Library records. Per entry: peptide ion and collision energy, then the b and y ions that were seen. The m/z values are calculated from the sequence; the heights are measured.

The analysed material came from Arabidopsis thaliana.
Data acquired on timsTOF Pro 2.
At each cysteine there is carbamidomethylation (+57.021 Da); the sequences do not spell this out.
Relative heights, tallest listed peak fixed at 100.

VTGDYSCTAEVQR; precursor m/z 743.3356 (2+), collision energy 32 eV
531.289 31 y4
536.235 40 b5
602.326 52 y5
703.373 37 y6
863.404 100 y7
950.436 50 y8
1084.425 61 b10

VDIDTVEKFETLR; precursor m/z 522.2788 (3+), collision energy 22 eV
215.103 60 b2
288.203 69 y2
397.232 100 y6^2+
544.261 33 b5
561.811 84 y9^2+
665.362 28 y5
675.867 44 y11^2+
733.380 67 y12^2+
793.457 52 y6
922.499 12 y7
1237.642 26 y10

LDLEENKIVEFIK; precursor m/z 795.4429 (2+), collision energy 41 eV
229.118 20 b2
342.202 73 b3
407.265 86 y3
536.308 100 y4
600.288 88 b5
635.376 41 y5
714.330 57 b6
748.460 53 y6
842.425 21 b7
876.555 52 y7
955.509 42 b8
990.598 46 y8
1054.578 58 b9
1119.641 59 y9
1183.620 29 b10
1248.683 50 y10
1330.689 29 b11

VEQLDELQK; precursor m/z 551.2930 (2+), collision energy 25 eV
229.118 76 b2
357.177 65 b3
517.298 100 y4
632.325 86 y5
745.409 59 y6
827.415 64 b7
873.468 71 y7
1002.510 40 y8

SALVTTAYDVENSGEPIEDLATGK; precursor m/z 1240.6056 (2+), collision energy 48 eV
305.182 95 y3
371.229 71 b4
604.330 87 y6
644.361 88 b7
733.373 62 y7
807.425 72 b8
922.452 100 b9
943.509 80 y9
1021.520 48 b10
1072.552 26 y10
1129.573 55 y11
1150.563 41 b11
1216.606 57 y12
1330.649 24 y13
1537.702 58 b15
1558.760 38 y15

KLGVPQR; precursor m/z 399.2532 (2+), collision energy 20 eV
242.186 100 b2
398.276 81 b4
400.230 88 y3
499.299 81 y4
556.320 78 y5
623.388 51 b6

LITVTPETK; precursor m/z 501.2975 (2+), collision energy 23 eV
328.223 74 b3
474.256 100 y4
575.304 25 y5
674.372 70 y6
775.420 92 y7